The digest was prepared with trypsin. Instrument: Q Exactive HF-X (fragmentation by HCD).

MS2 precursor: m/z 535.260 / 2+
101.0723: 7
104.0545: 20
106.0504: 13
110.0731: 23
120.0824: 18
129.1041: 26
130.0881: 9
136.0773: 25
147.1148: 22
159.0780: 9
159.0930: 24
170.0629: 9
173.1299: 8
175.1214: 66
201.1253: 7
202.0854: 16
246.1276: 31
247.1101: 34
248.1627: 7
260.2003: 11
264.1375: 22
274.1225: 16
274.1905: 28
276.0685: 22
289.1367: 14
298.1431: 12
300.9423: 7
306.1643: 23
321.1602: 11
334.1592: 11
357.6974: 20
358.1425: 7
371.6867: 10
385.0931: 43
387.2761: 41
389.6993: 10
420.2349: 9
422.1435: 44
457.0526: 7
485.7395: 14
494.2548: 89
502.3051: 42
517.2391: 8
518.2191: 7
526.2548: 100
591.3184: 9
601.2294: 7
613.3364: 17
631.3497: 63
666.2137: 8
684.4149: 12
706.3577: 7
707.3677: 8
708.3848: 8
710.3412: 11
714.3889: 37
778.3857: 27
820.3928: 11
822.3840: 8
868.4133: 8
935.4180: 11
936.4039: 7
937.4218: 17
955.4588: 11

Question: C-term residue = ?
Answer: The residue is arginine (R).

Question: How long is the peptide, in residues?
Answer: The peptide has 8 residues.

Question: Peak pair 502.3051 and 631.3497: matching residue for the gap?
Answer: Measured gap 129.0446 versus residue mass 129.0426: a match to glutamate (E).

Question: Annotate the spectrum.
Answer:
mz,ion
175.1214,y1+
274.1905,y2+
387.2761,y3+
502.3051,y4+
631.3497,y5+
778.3857,y6+
389.6993,y6++
613.3364,y5-H2O+
714.3889,y6-CH4SO+
357.6974,y6-CH4SO++
274.1225,b2-H2O+
422.1435,b3-NH3+
666.2137,b5-NH3+
101.0723,a1+
264.1375,a2+
526.2548,precursor-H2O++
104.0545,imm. M
136.0773,imm. Y

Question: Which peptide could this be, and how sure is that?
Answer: QYM[Oxidation]EDIVR
Posterior probability: 99%
Other possibilities: n/a

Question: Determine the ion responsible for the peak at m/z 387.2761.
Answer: m/z 387.2761 represents y3+, namely the last 3 residues (IVR), charge 1+.

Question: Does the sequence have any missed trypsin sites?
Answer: No missed sites.